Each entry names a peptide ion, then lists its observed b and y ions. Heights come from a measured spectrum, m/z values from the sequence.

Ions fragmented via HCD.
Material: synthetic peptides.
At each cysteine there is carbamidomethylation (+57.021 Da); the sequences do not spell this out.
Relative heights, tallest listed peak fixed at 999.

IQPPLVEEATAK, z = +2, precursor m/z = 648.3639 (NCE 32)
```
147.1128	43 = y1
218.1499	17 = y2
242.1499	151 = b2
319.1976	9 = y3
390.2347	17 = y4
479.2662	146 = y9++
519.2773	25 = y5
527.7926	999 = y10++
648.3199	90 = y6
747.3883	52 = y7
860.4724	35 = y8
957.5251	128 = y9
1054.5779	444 = y10
```

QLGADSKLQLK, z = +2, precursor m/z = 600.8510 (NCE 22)
```
147.1128	306 = y1
242.1499	780 = b2
260.1969	263 = y2
299.1714	93 = b3
358.7369	85 = y6++
370.2085	101 = b4
388.2554	114 = y3
416.2504	47 = y7++
451.7689	37 = y8++
471.2562	23 = b9++
480.2797	401 = y9++
485.2354	118 = b5
501.3395	146 = y4
527.7982	134 = b10++
536.8217	328 = y10++
629.4344	66 = y5
700.3624	52 = b7
716.4665	376 = y6
831.4935	215 = y7
941.5051	87 = b9
959.5520	999 = y9
1072.6361	54 = y10
```

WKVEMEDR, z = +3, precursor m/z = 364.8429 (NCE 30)
```
158.0944	163 = b2++
175.1190	999 = y1
290.1459	731 = y2
315.1815	41 = b2
414.2500	50 = b3
419.1885	881 = y3
453.7211	173 = y7++
543.2925	64 = b4
550.2289	496 = y4
679.2715	619 = y5
778.3400	391 = y6
```

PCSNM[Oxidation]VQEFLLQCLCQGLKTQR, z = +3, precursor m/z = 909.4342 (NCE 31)
```
175.1190	999 = y1
258.0907	561 = b2
404.2252	473 = y3
495.7611	227 = y8++
532.3202	375 = y4
606.2010	235 = b5
632.3185	290 = y10++
696.3477	301 = y11++
702.4257	534 = y6
752.8898	338 = y12++
830.4843	414 = y7
947.4873	513 = y15++
990.5150	625 = y8
1011.5166	638 = y16++
1061.0508	313 = y17++
1103.5990	571 = y9
1109.4391	489 = b9
1191.5900	241 = y19++
1235.1060	381 = y20++
1263.6296	817 = y10
1391.6882	549 = y11
1504.7723	324 = y12
```

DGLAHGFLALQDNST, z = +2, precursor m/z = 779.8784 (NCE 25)
```
120.0655	32 = y1
173.0557	6 = b2
207.0975	214 = y2
286.1397	66 = b3
321.1405	109 = y3
357.1768	96 = b4
406.2085	4 = b8++
436.1674	173 = y4
441.7271	59 = b9++
494.2358	139 = b5
498.2691	99 = b10++
551.2573	69 = b6
562.2984	110 = b11++
564.2260	336 = y5
619.8118	166 = b12++
637.3122	6 = y12++
676.8333	185 = b13++
677.3101	248 = y6
693.8542	4 = y13++
698.3256	255 = b7
720.3493	999 = b14++
722.3650	5 = y14++
748.3472	103 = y7
811.4097	484 = b8
861.4312	37 = y8
882.4468	744 = b9
995.5309	699 = b10
1065.5211	9 = y10
1123.5895	483 = b11
1202.5801	14 = y11
1238.6165	222 = b12
1273.6172	13 = y12
1352.6593	127 = b13
1439.6914	5 = b14
```

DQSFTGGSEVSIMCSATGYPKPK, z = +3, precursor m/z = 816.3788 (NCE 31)
```
147.1128	60 = y1
244.0928	384 = b2
244.1656	999 = y2
331.1248	166 = b3
372.2605	51 = y3
431.2451	25 = y8++
469.3133	574 = y4
478.1932	41 = b4
579.2409	29 = b5
632.3766	86 = y5
676.8387	39 = y12++
689.3981	194 = y6
769.8889	40 = y14++
790.4457	244 = y7
861.4828	153 = y8
877.9262	31 = y16++
934.9477	97 = y18++
948.5149	321 = y9
985.4715	75 = y19++
1059.0057	44 = y20++
1108.5455	224 = y10
1239.5861	278 = y11
1352.6702	91 = y12
1439.7021	218 = y13
1538.7705	59 = y14
1667.8131	31 = y15
```